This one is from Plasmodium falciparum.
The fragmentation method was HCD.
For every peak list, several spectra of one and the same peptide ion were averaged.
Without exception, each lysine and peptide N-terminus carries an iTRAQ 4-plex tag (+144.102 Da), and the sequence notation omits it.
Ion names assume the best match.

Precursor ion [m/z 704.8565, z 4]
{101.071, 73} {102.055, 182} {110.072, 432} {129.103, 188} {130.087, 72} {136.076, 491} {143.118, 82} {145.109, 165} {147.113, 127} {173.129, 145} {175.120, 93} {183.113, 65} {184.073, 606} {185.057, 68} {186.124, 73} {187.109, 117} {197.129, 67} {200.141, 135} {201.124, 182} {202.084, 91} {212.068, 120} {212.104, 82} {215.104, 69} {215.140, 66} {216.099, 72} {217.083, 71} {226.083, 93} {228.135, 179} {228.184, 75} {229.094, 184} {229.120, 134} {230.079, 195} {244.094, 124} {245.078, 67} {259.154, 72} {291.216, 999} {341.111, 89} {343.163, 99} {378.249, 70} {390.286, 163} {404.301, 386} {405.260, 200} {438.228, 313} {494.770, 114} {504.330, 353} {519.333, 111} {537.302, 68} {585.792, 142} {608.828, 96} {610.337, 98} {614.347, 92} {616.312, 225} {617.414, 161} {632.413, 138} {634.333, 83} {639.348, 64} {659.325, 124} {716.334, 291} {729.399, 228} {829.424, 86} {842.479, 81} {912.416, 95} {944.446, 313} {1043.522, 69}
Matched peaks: 291.216: y1, 390.286: y2, 504.330: y3, 617.414: y4, 259.154: b1, 716.334: b5, 829.424: b6, 944.446: b7, 1043.522: b8, 343.163: internal-DNL, 102.055: immonium E, 145.109: whole tag
Sequences that fit: {"NVEDNLDVEDNLDVEDNLINVK": 0.90}
Modifications: only the fixed ones
Molecular formula: C113[13C]6H194N30[15N]2O46
Bonds covered: 9 of 21